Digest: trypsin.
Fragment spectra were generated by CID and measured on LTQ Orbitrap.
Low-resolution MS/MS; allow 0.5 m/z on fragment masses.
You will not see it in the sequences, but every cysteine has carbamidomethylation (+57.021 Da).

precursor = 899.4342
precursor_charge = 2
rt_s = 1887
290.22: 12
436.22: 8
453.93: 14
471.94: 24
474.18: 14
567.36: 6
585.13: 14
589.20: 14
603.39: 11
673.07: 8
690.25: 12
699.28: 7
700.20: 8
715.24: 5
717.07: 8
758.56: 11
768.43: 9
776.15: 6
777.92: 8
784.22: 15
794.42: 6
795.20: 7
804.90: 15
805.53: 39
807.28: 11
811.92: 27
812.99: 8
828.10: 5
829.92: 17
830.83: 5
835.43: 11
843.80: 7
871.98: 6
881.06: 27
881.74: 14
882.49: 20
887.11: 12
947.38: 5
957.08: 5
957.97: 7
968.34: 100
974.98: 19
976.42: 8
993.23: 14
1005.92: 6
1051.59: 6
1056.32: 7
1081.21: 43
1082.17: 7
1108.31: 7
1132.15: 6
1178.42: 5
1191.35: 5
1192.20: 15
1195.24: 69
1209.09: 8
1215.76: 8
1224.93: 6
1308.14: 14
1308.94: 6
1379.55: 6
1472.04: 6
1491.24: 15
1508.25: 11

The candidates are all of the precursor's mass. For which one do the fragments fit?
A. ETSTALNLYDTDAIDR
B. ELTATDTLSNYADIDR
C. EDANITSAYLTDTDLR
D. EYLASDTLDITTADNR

A - ETSTALNLYDTDAIDR. The b and y ions that match come to 18 for A, 5 for B, 0 for C and 0 for D.

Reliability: 99%
Fragment annotation:
968.34  y8
1195.24  y10
1081.21  y9
805.53  y7
471.94  b5-H2O
784.22  y14²⁺
993.23  b9
585.13  b6-H2O
474.18  y4
589.20  y5
290.22  y2 or a3
690.25  y6
603.39  b6
717.07  b7
976.42  b9-NH3
700.20  b7-NH3
1108.31  b10
1082.17  y9 13C
699.28  b7-H2O
1379.55  y12
1191.35  b11-H2O
1178.42  y10-NH3